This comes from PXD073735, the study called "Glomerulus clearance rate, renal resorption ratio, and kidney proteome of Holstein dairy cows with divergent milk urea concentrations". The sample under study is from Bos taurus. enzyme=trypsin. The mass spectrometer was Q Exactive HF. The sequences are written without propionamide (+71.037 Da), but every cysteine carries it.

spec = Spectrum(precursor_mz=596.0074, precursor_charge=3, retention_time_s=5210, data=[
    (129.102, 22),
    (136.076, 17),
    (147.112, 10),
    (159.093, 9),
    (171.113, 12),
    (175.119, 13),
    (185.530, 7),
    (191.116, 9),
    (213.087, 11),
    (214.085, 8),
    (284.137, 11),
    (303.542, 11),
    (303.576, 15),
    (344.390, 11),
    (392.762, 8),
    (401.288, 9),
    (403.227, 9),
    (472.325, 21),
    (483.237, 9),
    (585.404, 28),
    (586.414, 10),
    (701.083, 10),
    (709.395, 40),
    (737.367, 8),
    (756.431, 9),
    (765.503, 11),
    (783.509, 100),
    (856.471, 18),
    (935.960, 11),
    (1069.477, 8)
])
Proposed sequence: LPWAQLFM[+15.9949]PTIALLR - 0.99
Modifications: oxidation on M8 | Elemental formula: C86H136N20O19S | Mass error: -0.4 ppm | Matched intensity: 48% | Protein match: Glutathione hydrolase 5 proenzyme (GGT5, A0AAA9TEN6) | Order not fixed by the main ion series: L1-F7, P9-T10
Explained peaks:
- 783.509: y7
- 585.404: y5
- 472.325: y4
- 856.471: b7
- 175.119: y1
- 765.503: y7-H2O
- 284.137: int. PW
- 159.093: imm W
- 401.288: y3
- 483.237: int. PWAQ